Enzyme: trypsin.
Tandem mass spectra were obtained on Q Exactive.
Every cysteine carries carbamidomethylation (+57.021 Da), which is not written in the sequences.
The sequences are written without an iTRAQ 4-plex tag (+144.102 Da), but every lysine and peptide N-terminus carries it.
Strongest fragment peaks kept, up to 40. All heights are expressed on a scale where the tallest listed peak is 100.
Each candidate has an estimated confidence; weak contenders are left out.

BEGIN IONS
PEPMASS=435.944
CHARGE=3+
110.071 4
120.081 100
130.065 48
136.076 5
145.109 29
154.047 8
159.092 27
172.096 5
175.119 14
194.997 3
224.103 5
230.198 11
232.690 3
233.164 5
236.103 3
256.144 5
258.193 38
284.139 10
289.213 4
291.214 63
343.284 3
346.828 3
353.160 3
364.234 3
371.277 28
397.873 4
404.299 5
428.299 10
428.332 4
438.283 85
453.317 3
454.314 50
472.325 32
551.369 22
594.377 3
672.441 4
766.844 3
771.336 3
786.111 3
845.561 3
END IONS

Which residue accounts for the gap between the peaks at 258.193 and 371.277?
Gap 113.084: leucine or isoleucine (L/I), residue mass 113.084.

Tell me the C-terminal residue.
The residue is lysine (K).

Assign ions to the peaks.
120.08 [immonium F]; 145.11 [whole tag]; 159.09 [immonium W]; 230.20 [a1]; 256.14 [int PW-CO]; 258.19 [b1]; 284.14 [int PW]; 291.21 [y1]; 343.28 [a2]; 371.28 [b2]; 438.28 [y2]; 454.31 [b3-H2O]; 472.33 [b3]; 551.37 [y3]

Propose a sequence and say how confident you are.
{"ILTPWLFK": 0.98}

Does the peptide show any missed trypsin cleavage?
No, none.

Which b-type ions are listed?
b1, b2 and b3.

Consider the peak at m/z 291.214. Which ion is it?
Identity of m/z 291.214: y1 - the last residue (K), charge 1+.